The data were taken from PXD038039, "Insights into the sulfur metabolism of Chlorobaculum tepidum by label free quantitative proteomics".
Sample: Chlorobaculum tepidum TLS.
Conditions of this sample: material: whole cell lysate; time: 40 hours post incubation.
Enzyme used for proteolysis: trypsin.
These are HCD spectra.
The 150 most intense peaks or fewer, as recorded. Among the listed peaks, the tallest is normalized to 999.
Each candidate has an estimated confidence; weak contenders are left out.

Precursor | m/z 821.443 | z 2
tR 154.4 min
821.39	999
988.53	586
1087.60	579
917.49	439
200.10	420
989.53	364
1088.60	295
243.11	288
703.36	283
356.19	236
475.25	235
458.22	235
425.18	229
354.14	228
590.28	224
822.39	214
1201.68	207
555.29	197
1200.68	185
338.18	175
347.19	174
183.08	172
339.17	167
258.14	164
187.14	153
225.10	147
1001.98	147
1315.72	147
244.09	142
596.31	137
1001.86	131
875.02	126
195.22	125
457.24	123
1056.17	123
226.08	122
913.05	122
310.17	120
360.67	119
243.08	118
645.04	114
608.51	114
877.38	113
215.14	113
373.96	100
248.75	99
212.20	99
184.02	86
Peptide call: AQQNLVATLLDQAEK
Probability correct: 0.99
PTMs: none
Monoisotopic mass: 1640.8733 Da
Intensity explained: 59%
Source protein: Protein translocase subunit SecA (secA, Q8KD18)
Residues whose order the peaks leave open: A1-Q2, Q3-N4, T8-L9, A13-K15
Explained peaks:
| m/z | ion |
|---|---|
| 183.08 | b2-NH3 |
| 187.14 | int. TL-CO |
| 200.10 | b2 |
| 215.14 | int. TL |
| 243.11 | int. QN |
| 244.09 | int. DQ |
| 258.14 | y2-H2O |
| 347.19 | y3 |
| 356.19 | int. QNL |
| 425.18 | b4-NH3 |
| 457.24 | y4-H2O |
| 458.22 | y4-NH3 |
| 475.25 | y4 |
| 555.29 | b5 |
| 590.28 | y5 |
| 703.36 | y6 |
| 917.49 | y8 |
| 988.53 | y9 |
| 989.53 | y9 13C |
| 1087.60 | y10 |
| 1088.60 | y10 13C |
| 1200.68 | y11 |
| 1201.68 | y11 13C |